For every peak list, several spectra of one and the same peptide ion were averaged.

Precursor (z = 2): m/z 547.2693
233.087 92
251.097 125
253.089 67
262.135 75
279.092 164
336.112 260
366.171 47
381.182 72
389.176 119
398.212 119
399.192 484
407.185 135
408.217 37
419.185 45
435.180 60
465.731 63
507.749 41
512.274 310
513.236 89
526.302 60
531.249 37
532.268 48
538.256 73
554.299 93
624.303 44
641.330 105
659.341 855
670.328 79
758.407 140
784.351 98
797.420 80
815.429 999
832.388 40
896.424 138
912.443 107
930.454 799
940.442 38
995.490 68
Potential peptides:
- YDGVFLHDK (0.99)
Modified residues: none; Molecular formula: C51H72N12O15; Calculated monoisotopic mass: 1092.5240 Da; Explained intensity: 85%; Bond coverage: 7 of 8; Residues the ladder does not order: D8-K9
Fragment ions:
233.087 92 ?
251.097 125 a(2)
253.089 67 internal HD
262.135 75 y(2)
279.092 164 b(2)
336.112 260 b(3)
366.171 47 internal LHD
381.182 72 y(3)-H2O
389.176 119 ?
398.212 119 internal FLH
399.192 484 y(3)
407.185 135 a(4)
408.217 37 y(7) 2+
419.185 45 internal DGVF
435.180 60 b(4)
465.731 63 y(8) 2+
507.749 41 ?
512.274 310 y(4)
513.236 89 internal FLHD
526.302 60 ?
531.249 37 ?
532.268 48 ?
538.256 73 precursor-H2O 2+
554.299 93 ?
624.303 44 ?
641.330 105 y(5)-H2O
659.341 855 y(5)
670.328 79 ?
758.407 140 y(6)
784.351 98 ?
797.420 80 y(7)-H2O
815.429 999 y(7)
832.388 40 b(7)
896.424 138 ?
912.443 107 y(8)-H2O
930.454 799 y(8)
940.442 38 ?
995.490 68 ?

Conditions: The specimen is from Zea mays. MS/MS fragmentation: CID.